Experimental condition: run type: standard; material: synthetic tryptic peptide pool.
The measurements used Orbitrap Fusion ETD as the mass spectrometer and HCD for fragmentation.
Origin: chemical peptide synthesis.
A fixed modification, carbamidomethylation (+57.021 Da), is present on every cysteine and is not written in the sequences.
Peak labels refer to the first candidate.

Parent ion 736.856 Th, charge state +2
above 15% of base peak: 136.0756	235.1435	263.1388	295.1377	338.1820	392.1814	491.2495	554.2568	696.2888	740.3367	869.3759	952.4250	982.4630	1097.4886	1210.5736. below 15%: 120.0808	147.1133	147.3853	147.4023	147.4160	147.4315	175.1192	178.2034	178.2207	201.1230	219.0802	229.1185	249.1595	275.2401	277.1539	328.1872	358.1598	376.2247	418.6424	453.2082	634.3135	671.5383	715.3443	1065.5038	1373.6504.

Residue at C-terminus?
Arginine, i.e. R.

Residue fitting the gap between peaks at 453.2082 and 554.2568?
The distance between the peaks is 101.0486, which fits the residue mass of threonine (T), 101.0477.

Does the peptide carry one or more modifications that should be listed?
None to report.

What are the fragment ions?
175.1192 (y1+); 338.1820 (y2+); 453.2082 (y3+); 554.2568 (y4+); 740.3367 (y5+); 869.3759 (y6+); 982.4630 (y7+); 1097.4886 (y8+); 1210.5736 (y9+); 263.1388 (b2+); 376.2247 (b3+); 491.2495 (b4+); 235.1435 (a2+); 201.1230 (int. LD-CO); 229.1185 (int. LD); 249.1595 (int. YL-CO); 277.1539 (int. YL); 358.1598 (int. DLE); 392.1814 (int. YLD); 136.0756 (immonium Y)

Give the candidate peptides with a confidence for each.
VYLDLEWTDYR (confident, 99%)

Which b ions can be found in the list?
b2, b3 and b4.

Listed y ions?
y1, y2, y3, y4, y5, y6, y7, y8 and y9.